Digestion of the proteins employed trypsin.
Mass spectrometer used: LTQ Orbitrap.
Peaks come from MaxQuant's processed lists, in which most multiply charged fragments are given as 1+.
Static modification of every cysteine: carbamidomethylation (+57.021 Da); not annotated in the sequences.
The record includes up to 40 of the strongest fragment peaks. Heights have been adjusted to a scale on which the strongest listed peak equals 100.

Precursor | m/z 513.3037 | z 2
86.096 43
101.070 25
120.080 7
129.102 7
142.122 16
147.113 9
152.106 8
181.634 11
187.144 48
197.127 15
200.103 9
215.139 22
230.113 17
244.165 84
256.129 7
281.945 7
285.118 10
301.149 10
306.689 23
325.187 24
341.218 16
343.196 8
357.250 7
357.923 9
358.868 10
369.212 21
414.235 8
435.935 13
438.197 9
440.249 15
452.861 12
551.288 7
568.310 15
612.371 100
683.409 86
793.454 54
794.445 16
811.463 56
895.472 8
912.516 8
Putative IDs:
1) LTQAPSAIPK: 99%
Calculated mass: 1024.5917 Da
Matched intensity: 80%
Bonds covered: 7 of 9
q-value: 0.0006
From protein: Surface antigen, putative (TDE_2735, Q73J41)
Taxon: Treponema denticola
Neutral mass: 1024.593 Da
Order not shown by the fragments: P5-A7
Marked peaks:
ion	m/z
y1	147.113
y2	244.165
y3	357.250
y6	612.371
y6^2+	306.689
y7	683.409
y8	811.463
y9	912.516
b2	215.139
b3	343.196
b4	414.235
y1-H2O	129.102
y8-H2O	793.454
y8-NH3	794.445
b2-H2O	197.127
b3-H2O	325.187
a2	187.144
internal-QA	200.103
internal-TQ	230.113
internal-APS	256.129
internal-TQA	301.149
internal-PSAI	369.212
L/I immonium	86.096
Q immonium	101.070